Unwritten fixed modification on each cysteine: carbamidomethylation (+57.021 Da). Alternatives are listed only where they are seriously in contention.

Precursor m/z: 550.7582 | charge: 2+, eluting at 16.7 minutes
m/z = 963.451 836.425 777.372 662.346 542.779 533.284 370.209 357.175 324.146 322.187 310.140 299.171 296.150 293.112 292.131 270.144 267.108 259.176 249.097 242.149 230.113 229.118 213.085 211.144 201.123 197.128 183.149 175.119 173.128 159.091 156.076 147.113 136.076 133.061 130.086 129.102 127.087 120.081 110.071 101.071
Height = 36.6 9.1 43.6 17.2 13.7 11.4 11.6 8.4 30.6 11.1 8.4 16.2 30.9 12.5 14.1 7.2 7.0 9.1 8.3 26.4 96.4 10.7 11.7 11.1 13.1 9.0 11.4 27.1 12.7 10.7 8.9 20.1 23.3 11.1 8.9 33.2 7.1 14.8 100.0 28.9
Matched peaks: 175.119 [y1]; 662.346 [y6]; 777.372 [y7]; 963.451 [y8]; 324.146 [b2]; 296.150 [a2]; 110.071 [imm(H)]; 159.091 [imm(W)]
Likeliest peptide: HWDITSGER
Assignment confidence: 98%
Calculated monoisotopic mass: 1099.5047 Da
Precursor mass error: -2.6 ppm
Share of listed intensity explained: 37%
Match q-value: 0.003

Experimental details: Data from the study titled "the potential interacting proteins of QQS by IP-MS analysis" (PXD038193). Sampled organism(s): Arabidopsis thaliana. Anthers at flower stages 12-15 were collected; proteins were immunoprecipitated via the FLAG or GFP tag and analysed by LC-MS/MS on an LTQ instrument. Recorded for this sample: material: anthers; time: flower stage 12-15; genotype: QQS overexpression (35S:QQS-Flag); extract: anti-FLAG immunoprecipitation. Peptides were generated by digestion with trypsin. The mass spectrometer used was LTQ, with HCD as the fragmentation method.